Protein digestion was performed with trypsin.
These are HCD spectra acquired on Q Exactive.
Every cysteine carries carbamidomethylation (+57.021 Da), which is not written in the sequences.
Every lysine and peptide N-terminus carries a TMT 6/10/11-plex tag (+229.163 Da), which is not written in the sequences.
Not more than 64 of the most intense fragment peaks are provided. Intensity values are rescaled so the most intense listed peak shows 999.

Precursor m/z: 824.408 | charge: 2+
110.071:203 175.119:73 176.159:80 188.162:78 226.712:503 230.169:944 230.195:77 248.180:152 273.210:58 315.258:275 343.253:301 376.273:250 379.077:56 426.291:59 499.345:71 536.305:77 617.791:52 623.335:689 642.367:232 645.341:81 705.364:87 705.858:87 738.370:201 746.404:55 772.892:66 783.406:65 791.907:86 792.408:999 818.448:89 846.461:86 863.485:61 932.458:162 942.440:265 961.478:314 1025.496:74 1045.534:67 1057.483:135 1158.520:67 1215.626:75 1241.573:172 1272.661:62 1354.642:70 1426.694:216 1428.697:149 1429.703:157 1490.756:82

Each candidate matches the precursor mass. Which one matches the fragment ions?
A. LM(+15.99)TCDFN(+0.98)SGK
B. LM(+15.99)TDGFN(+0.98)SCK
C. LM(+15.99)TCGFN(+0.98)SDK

Option B. Tally of matched b and y ions: 4 for A, 9 for B and 4 for C.

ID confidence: secure, 99%
Peaks accounted for: cleaved tag (230.169), a1 (315.258), b1 (343.253), y1 (376.273), b2-CH4SO (426.291), y2 (536.305), y3 (623.335), b4-CH4SO (642.367), y4 (738.370), precursor-CH4SO++ (792.408), b6-CH4SO (846.461), y6 (942.440), b7-CH4SO (961.478), b7 (1025.496), y7 (1057.483), y8 (1158.520), y9-CH4SO (1241.573)